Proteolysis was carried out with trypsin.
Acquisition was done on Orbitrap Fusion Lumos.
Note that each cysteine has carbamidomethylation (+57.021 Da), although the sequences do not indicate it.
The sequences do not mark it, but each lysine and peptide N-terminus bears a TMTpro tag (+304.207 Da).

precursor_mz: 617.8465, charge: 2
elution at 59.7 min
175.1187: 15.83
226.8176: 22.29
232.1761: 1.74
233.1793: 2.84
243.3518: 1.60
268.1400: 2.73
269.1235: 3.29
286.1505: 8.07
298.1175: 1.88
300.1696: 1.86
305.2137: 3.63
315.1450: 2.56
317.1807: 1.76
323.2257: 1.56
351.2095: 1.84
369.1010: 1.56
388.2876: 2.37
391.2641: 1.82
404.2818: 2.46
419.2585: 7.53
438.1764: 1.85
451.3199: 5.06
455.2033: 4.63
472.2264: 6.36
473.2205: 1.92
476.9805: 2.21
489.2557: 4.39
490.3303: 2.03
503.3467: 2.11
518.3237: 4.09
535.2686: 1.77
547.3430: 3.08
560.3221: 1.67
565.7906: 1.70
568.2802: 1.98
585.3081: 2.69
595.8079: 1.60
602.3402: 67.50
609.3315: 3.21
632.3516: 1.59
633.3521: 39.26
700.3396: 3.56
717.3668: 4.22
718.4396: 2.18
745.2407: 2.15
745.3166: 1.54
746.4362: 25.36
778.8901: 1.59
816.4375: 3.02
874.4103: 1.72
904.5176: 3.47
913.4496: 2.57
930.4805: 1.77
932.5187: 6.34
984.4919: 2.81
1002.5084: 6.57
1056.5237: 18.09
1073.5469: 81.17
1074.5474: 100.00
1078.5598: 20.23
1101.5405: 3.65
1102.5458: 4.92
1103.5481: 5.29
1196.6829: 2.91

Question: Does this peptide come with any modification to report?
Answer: None to report.

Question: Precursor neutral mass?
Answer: 1233.678 Da, where the mass equals 2 times (m/z − 1.00728).

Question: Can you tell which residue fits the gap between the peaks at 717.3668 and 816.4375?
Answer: Peak-to-peak difference 99.0707; matches valine (V), residue mass 99.0684.

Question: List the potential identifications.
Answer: NVDLWQR 99%

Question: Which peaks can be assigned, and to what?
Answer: 602.3402 [y4] | 633.3521 [b3] | 746.4362 [b4] | 175.1187 [y1] | 286.1505 [y2-NH3] | 419.2585 [b1] | 472.2264 [y3-NH3] | 932.5187 [b5] | 489.2557 [y3] | 717.3668 [y5] | 518.3237 [b2] | 305.2137 [whole tag] | 700.3396 [y5-NH3] | 904.5176 [a5] | 609.3315 [p-NH3^2+] | 816.4375 [y6] | 585.3081 [y4-NH3] | 718.4396 [a4] | 490.3303 [a2] | 391.2641 [a1]

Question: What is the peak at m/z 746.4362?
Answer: The ion at m/z 746.4362 is b4, corresponding to the first 4 residues (NVDL), charge 1+.

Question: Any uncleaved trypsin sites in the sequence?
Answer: It has none.

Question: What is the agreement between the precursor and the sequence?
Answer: Calculated m/z: 617.8468; error: -0.5 ppm.

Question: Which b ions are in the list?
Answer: b1, b2, b3, b4 and b5.